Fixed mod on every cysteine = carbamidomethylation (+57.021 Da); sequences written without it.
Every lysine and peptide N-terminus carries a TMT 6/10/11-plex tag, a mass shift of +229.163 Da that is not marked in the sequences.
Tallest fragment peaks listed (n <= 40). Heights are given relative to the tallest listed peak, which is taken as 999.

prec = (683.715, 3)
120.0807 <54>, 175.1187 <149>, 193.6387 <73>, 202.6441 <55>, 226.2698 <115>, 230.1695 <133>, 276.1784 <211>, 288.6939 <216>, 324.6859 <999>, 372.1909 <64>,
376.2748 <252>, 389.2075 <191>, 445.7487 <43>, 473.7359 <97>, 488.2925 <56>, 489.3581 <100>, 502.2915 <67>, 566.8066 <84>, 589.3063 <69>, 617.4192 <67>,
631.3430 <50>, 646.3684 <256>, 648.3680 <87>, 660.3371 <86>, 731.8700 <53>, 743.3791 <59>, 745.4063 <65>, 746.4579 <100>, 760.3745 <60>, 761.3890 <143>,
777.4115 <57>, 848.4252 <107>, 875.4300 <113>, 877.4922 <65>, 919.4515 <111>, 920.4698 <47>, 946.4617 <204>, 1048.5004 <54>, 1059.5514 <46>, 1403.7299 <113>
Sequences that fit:
- ETEATNAILMEQIK | very strong, 99%
Molecular formula: C83[13C]8H155N19[15N]2O29S | Theoretical neutral mass: 2048.1229 Da | Matched intensity: 29% | Protein: GRIP and coiled-coil domain-containing protein 2 (GCC2, Q8IWJ2) | Residues: 1581-1594 | Protein's organism: Homo sapiens | Stretches of unproven order: E1-E3
Peaks accounted for: 376.27 is y1 | 489.36 is y2 | 617.42 is y3 | 746.46 is y4 | 877.49 is y5 | 589.31 is b3 | 660.34 is b4 | 761.39 is b5 | 875.43 is b6 | 946.46 is b7 | 1059.55 is b8 | 743.38 is b5-H2O | 230.17 is intact tag

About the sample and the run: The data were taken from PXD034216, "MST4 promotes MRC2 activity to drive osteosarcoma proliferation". Sample organism: Homo sapiens. Experimental condition: strain: SaOS-2; material: osteosarcoma cells; tmt mix: MST4 overexpression and empty vector control, three replicates each. The peptides come from proteins digested with trypsin. The measurements used Orbitrap Fusion as the mass spectrometer and HCD for fragmentation.